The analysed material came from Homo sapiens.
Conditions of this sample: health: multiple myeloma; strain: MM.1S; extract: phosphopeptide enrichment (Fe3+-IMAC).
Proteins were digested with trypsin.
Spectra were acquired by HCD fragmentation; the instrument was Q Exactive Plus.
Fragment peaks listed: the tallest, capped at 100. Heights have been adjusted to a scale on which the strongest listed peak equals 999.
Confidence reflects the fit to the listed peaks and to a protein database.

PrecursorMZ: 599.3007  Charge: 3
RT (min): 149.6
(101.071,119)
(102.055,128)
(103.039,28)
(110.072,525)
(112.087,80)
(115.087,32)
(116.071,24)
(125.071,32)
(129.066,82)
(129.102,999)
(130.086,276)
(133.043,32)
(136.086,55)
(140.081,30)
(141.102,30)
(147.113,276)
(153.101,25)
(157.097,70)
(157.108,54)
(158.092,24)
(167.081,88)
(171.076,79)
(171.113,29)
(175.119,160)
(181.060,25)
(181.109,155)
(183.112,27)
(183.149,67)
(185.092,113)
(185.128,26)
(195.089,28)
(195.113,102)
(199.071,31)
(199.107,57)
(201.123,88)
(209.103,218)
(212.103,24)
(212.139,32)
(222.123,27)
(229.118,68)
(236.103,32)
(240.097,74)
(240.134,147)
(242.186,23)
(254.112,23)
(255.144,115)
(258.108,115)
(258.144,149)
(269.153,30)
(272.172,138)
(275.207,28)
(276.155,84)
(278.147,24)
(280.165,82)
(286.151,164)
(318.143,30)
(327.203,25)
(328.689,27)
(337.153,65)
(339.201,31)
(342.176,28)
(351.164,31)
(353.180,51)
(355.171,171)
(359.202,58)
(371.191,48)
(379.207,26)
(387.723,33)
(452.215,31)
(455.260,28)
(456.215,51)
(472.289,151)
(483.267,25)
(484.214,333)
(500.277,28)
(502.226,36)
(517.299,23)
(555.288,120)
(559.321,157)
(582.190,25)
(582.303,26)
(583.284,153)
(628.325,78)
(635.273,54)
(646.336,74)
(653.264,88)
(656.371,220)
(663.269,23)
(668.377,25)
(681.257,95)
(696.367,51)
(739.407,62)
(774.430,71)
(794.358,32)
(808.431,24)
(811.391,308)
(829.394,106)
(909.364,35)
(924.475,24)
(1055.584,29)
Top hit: RES[Phospho]EVLDLKEQLEK
Conf.: 99%
Close rivals: -
Mass error: +2.1 ppm
Matched intensity: 46%
Bonds covered: 10 of 13
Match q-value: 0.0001
Organism: Homo sapiens
Precursor neutral mass: 1794.880 Da
Order not shown by the fragments: R1-E2, S3-E4, Q11-L12
Assignments: imm. Q = 101.071, imm. E = 102.055, imm. R-NH3 = 112.087, y1-H2O = 129.102, y1-NH3 = 130.086, y1 = 147.113, y2-H2O = 258.144, y2 = 276.155, b2 = 286.151, internal-EQL-H2O = 353.180, b3-H3PO4 = 355.171, internal-EQL = 371.191, y6-NH3++ = 379.207, y6++ = 387.723, b4-H3PO4 = 484.214, y4-NH3 = 500.277, y4 = 517.299, b4 = 582.190, b5-H3PO4 = 583.284, y5-H2O = 628.325, y5 = 646.336, a5 = 653.264, b5 = 681.257, b6-H3PO4 = 696.367, y6 = 774.430, b6 = 794.358, b7-H3PO4 = 811.391, b7 = 909.364, b8-H3PO4 = 924.475